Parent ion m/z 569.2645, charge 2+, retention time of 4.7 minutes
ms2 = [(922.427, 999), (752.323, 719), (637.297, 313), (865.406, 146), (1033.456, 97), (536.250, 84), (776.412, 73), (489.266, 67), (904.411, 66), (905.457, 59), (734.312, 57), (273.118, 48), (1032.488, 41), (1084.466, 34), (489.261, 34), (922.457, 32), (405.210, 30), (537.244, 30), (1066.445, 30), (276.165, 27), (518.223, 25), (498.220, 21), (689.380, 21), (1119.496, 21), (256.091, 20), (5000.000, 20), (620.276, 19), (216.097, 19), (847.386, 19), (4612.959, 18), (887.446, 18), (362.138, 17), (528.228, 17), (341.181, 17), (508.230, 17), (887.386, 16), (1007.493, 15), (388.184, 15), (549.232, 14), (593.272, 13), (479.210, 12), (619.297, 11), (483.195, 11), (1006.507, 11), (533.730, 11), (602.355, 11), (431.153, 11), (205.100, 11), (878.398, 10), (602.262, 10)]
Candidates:
#1 SQGIDTMETR (99%)
Chemical formula: C44H76N14O19S | Calculated mass: 1136.5132 Da | Precursor error: +1.1 ppm | Bonds covered: 7 of 9 | Organism: Mus musculus | Observed mass: 1136.514 Da
Marked peaks: 276.165 = y2 | 405.210 = y3 | 536.250 = y4 | 637.297 = y5 | 752.323 = y6 | 865.406 = y7 | 922.427 = y8 | 216.097 = b2 | 273.118 = b3 | 388.184 = y3-NH3 | 620.276 = y5-NH3 | 734.312 = y6-H2O | 847.386 = y7-H2O | 904.411 = y8-H2O | 1032.488 = y9-H2O | 1033.456 = y9-NH3 | 256.091 = b3-NH3 | 362.138 = internal TME

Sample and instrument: organism=Mus musculus. Experimental condition: method: nanoLC-MS/MS, timsTOF Pro. The digesting enzyme was trypsin.